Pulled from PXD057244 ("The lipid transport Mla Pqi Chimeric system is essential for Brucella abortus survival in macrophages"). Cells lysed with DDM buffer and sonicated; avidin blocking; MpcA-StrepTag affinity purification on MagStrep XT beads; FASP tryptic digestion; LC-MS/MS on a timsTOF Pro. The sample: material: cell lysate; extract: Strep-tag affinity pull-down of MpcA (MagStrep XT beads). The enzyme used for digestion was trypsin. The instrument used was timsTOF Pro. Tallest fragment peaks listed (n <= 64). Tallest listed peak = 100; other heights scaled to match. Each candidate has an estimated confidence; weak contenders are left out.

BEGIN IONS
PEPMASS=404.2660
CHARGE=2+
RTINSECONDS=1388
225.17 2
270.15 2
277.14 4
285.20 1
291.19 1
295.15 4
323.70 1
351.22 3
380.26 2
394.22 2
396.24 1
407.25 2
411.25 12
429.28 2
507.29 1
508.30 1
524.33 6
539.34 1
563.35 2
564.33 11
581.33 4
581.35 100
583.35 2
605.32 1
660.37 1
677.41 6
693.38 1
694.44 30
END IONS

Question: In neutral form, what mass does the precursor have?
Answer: Using (m/z − 1.00728) × 2, the mass is 806.517 Da.

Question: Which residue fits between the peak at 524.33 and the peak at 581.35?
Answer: Peak-to-peak difference 57.02; matches glycine (G), residue mass 57.02.

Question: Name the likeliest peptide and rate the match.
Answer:
1. LLGLVHR	0.95

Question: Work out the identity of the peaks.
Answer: y(5) = 581.35; y(6) = 694.44; y(3) = 411.25; y(5)-NH3 = 564.33; y(6)-NH3 = 677.41; y(4) = 524.33; y(2)-NH3 = 295.15; y(3)-NH3 = 394.22; y(4)-NH3 = 507.29

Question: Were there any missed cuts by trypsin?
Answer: None were missed.

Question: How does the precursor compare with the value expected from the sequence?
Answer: By calculation the m/z is 404.2636, which means an error of +5.9 ppm.

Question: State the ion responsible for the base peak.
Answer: You are looking at y(5) at m/z 581.35, which corresponds to the last 5 residues (GLVHR), charge 1+.